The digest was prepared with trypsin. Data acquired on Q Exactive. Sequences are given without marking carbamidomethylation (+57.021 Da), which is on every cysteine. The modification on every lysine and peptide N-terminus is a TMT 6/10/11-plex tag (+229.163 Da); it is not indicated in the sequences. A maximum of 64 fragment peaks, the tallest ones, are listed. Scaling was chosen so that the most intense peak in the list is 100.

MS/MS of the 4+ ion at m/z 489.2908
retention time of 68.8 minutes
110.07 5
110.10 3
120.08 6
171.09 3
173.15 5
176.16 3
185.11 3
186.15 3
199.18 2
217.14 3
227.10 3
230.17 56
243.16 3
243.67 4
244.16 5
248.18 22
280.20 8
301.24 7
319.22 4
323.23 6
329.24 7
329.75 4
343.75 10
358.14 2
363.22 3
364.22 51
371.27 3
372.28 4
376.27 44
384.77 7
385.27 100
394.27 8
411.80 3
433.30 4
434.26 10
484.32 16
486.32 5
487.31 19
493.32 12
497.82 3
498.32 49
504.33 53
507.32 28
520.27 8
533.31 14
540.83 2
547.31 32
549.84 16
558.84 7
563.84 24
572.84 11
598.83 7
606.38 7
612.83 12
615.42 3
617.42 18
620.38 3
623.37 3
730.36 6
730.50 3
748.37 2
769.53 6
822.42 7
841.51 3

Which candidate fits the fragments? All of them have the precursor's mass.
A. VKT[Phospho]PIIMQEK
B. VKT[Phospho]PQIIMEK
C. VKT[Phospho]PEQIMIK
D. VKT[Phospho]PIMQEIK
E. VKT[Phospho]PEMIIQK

The answer is E, VKT[Phospho]PEMIIQK. b and y ions matched: 4 for A, 4 for B, 5 for C, 4 for D and 9 for E.

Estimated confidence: 0.99
Fragment annotation:
b3-H3PO4++: 385.27
cleaved tag: 230.17
y2: 504.33
b5-H3PO4++: 498.32
y1: 376.27
b5++: 547.31
b6-H3PO4++: 563.84
y2-NH3: 487.31
y3: 617.42
b6++: 612.83
b3++: 434.26
b2++: 343.75
b1: 329.24
a1: 301.24
b3-H3PO4: 769.53
y2-H2O: 486.32
y2-NH3++: 244.16
b7-H3PO4++: 620.38
y4: 730.50
internal-PE: 227.10
internal-PEM: 358.14